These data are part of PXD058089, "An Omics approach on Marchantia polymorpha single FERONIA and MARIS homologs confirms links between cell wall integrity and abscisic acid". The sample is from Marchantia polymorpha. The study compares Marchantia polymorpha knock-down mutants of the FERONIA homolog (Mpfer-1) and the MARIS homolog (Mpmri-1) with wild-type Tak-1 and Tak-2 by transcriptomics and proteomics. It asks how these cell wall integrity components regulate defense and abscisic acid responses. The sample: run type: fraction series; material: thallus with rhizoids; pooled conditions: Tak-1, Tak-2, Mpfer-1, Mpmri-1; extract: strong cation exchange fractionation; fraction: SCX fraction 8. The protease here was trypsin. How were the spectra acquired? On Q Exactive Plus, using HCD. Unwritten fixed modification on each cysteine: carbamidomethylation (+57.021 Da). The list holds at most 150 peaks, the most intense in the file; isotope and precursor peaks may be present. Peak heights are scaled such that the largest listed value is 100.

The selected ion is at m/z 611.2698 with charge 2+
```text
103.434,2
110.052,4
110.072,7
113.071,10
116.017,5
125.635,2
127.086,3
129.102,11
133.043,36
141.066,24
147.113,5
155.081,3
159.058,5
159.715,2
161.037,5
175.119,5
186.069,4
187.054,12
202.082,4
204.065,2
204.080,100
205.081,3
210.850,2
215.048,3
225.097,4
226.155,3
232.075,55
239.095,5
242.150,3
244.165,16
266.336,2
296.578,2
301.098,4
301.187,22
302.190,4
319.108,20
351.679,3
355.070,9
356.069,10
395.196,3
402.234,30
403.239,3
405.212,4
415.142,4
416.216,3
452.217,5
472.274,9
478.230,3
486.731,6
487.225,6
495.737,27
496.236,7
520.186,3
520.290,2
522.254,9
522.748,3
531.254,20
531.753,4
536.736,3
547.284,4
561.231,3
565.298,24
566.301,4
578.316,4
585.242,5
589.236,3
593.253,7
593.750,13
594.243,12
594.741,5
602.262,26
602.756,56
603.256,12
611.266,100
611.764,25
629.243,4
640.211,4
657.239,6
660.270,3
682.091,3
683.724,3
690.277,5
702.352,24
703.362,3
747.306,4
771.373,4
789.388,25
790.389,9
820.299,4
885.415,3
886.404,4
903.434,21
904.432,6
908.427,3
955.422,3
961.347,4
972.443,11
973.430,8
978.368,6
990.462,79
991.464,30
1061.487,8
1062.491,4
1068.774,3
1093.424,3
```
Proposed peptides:
1. CASNSHYTGPK	0.99
Monoisotopic mass: 1220.5244 Da
Error: +0.5 ppm
Bonds covered: 10 of 10
Source protein: Photosystem I reaction center subunit N, chloroplastic (AXG93_2779s1190, A0A176W4N1)
Location: 155-165
Organism: Marchantia polymorpha
Residues the ladder does not order: none
Matched peaks:
* 611.266 = prec 2+
* 204.080 = a2
* 990.462 = y9
* 602.756 = prec-NH3 2+
* 232.075 = b2
* 133.043 = a1
* 402.234 = y4
* 991.464 = y9 iso1
* 495.737 = y9 2+
* 602.262 = prec-H2O 2+
* 611.764 = prec 2+ iso1
* 789.388 = y7
* 702.352 = y6
* 565.298 = y5
* 301.187 = y3
* 903.434 = y8
* 531.254 = y10 2+
* 319.108 = b3
* 244.165 = y2
* 603.256 = prec-NH3 2+ iso1
* 972.443 = y9-H2O
* 129.102 = y1-H2O
* 522.254 = y10-H2O 2+
* 790.389 = y7 iso1
* 1061.487 = y10
* 973.430 = y9-NH3
* 496.236 = y9 2+ iso1
* 110.072 = imm. H
* 904.432 = y8 iso1
* 486.731 = y9-H2O 2+
* 978.368 = b9
* 657.239 = b6
* 487.225 = y9-NH3 2+
* 452.217 = y8 2+
* 147.113 = y1
* 886.404 = y8-NH3
* 640.211 = b6-NH3
* 566.301 = y5 iso1
* 531.753 = y10 2+ iso1
* 301.098 = b3-H2O
* 629.243 = a6
* 202.082 = internal-SN
* 547.284 = y5-H2O
* 1062.491 = y10 iso1
* 415.142 = b4-H2O
* 225.097 = internal-SH
* 961.347 = b9-NH3
* 771.373 = y7-H2O
* 302.190 = y3 iso1
* 820.299 = b7
* 703.362 = y6 iso1
* 403.239 = y4 iso1
* 885.415 = y8-H2O
* 522.748 = y10-NH3 2+
* 520.186 = b5
* 155.081 = internal-GP
* 395.196 = y7 2+
* 226.155 = y2-H2O
* 127.086 = internal-GP-CO
* 351.679 = y6 2+